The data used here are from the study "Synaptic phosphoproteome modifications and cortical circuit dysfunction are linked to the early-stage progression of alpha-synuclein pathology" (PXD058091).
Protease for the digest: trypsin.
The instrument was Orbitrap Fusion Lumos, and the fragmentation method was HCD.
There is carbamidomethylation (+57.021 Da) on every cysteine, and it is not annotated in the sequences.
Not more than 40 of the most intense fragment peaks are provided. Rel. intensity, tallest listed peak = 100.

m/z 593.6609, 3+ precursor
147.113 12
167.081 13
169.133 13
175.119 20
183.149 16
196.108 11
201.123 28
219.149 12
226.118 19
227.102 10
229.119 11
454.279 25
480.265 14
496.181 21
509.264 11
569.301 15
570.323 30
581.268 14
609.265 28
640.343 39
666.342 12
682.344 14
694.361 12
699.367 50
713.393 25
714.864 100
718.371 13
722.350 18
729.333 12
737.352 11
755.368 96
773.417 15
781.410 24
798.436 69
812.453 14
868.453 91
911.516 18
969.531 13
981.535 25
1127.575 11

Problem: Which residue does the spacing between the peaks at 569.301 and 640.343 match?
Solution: Taking the difference yields 71.042, in agreement with alanine (A), residue mass 71.037.

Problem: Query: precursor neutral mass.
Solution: 1777.961 Da, i.e. (m/z − 1.00728) × 3.

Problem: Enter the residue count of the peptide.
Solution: 16 residues long.

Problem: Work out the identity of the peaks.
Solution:
147.113  y1
454.279  y4
569.301  y5
640.343  y6
755.368  y7
868.453  y8
981.535  y9
229.119  b2
699.367  b6
798.436  b7
911.516  b8
570.323  b10^2+
737.352  y7-H2O
682.344  b6-NH3
781.410  b7-NH3
201.123  a2

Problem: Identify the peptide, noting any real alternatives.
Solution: DLKLDNVLLDADGHIK
Confidence: 99%

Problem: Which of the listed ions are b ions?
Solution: b2, b6, b7, b8 and b10.